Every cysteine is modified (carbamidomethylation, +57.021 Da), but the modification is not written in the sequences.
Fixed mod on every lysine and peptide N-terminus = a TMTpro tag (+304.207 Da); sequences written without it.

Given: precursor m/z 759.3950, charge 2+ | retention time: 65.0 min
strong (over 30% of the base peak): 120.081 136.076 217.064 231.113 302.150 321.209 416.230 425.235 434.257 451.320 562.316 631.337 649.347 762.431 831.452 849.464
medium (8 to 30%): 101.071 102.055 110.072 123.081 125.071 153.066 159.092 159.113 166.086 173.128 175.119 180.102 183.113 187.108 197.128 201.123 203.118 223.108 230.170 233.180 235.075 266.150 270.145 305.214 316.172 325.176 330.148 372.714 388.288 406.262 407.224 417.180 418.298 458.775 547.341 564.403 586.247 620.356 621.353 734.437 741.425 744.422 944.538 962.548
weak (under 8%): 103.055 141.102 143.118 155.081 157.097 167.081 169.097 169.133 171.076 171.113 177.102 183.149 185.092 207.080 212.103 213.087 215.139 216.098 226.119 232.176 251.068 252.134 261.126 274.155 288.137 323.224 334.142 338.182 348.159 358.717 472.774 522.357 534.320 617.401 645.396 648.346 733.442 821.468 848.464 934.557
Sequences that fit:
1) EQSISLM[+15.9949]SVGF - confident
Error: -0.9 ppm | Share of listed intensity explained: 44% | Protein match: Cytosolic Fe-S cluster assembly factor NUBP2 (NUBP2, Q9Y5Y2) | Species: Homo sapiens | Neutral mass: 1516.775 Da | Specificity: one end was not made by the enzyme
Annotated peaks:
m/z 166.086: y1+
m/z 223.108: y2+
m/z 434.257: b1+
m/z 562.316: b2+
m/z 649.347: b3+
m/z 762.431: b4+
m/z 849.464: b5+
m/z 962.548: b6+
m/z 631.337: b3-H2O+
m/z 744.422: b4-H2O+
m/z 831.452: b5-H2O+
m/z 944.538: b6-H2O+
m/z 406.262: a1+
m/z 534.320: a2+
m/z 621.353: a3+
m/z 734.437: a4+
m/z 821.468: a5+
m/z 934.557: a6+
m/z 330.148: int SLM[+15.9949]-H2O
m/z 334.142: int M[+15.9949]SV
m/z 348.159: int SLM[+15.9949]
m/z 101.071: imm(Q)
m/z 102.055: imm(E)
m/z 120.081: imm(F)
m/z 305.214: whole tag

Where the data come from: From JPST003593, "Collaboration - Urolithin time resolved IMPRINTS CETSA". The sample was taken from Homo sapiens. Time-resolved IMPRINTS-CETSA was used to profile changes in protein thermal stability and abundance in HEK293 cells treated with urolithin. Cells from three biological replicates treated with DMSO or urolithin for 30 min, 2 h, 6 h and 12 h were heated and multiplexed with TMT16 labels, and each multiplex was fractionated before LC-MS. Conditions of this sample: strain: HEK293; material: cells; fraction: 8. Protein digestion was performed with trypsin. MS2 spectra: HCD, acquired on Q Exactive.